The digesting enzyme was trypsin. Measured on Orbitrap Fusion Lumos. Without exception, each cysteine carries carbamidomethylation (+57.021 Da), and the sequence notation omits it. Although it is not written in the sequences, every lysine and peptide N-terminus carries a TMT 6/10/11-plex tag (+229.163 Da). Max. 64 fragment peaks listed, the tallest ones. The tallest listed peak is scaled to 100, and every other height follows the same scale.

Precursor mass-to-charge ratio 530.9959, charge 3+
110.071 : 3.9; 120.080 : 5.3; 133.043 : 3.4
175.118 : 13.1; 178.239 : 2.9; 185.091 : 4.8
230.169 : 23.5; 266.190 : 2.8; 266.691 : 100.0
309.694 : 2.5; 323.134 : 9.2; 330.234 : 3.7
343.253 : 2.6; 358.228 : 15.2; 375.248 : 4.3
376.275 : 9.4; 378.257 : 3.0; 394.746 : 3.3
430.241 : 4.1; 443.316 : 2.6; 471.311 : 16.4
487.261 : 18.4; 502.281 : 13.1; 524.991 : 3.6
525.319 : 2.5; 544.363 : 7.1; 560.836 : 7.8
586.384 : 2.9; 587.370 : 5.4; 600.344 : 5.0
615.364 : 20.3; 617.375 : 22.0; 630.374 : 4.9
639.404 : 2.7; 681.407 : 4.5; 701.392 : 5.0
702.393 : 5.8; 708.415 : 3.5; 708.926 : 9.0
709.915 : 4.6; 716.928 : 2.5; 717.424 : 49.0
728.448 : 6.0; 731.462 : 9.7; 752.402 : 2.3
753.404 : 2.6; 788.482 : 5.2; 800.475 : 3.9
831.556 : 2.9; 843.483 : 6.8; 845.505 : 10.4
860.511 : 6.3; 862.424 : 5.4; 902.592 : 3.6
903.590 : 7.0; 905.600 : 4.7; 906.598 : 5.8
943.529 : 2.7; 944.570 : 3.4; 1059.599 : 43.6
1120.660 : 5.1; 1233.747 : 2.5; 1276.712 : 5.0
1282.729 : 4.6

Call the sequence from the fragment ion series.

The precursor is at m/z 530.9959, its charge is 3+, and its neutral mass is 1589.966 Da.

The y ladder begins at 19.018 (water plus a proton) and is read from the C-terminus:
y1 175.118: +156.100 = R
y? 860.511: +685.393 = a gap, not read here
y? 1120.660: +260.149 = a gap that fits F + L/I (order open)
y? 1233.747: +113.087 = L/I
From the final y ion to the whole peptide (MH+): 357.23 = Q with the terminal +229.16

b series read N-terminus first; origin at a proton (1.007):
b1 358.228: +357.221 = Q with the terminal +229.16
b2 471.311: +113.083 = L/I
b4 731.462: +260.151 = a gap that fits F + L/I (order open)
b5 788.482: +57.020 = G
b6 845.505: +57.023 = G
b7 944.570: +99.065 = V
b8 1059.599: +115.029 = D
(MH+ - H2O) less the final b ion: 513.36 = a gap that fits K(+229.16) + R (order open)

b 1059.599 plus y 175.118 differs from the neutral mass plus two protons by 357.26 = K(+229.16)

These steps get as far as QL[gap 260.151]GGVDKR, leaving the gaps open. Each L may be isoleucine.

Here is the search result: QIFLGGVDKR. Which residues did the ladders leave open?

260.151: FL, 260.152 by calculation
Calculated mass 1589.966 Da; observed 1589.966 Da.

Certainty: 99%
Fragment ions:
m/z 120.080: immonium F
m/z 175.118: y1
m/z 230.169: tag ion
m/z 266.691: y2++
m/z 330.234: a1
m/z 358.228: b1
m/z 443.316: a2
m/z 471.311: b2
m/z 524.991: precursor-H2O+++
m/z 525.319: precursor-NH3+++
m/z 560.836: y8++
m/z 617.375: y9++
m/z 630.374: y3-NH3
m/z 708.926: b9++
m/z 731.462: b4
m/z 788.482: b5
m/z 843.483: y6-NH3
m/z 845.505: b6
m/z 860.511: y6
m/z 944.570: b7
m/z 1059.599: b8
m/z 1120.660: y8
m/z 1233.747: y9
Another precursor seems to contribute: NTGIICTIGPASR (3+, m/z 530.29): y4 430.241, y5 487.261, b3 502.281, y6 600.344, b4 615.364, y7 701.392, b5 728.448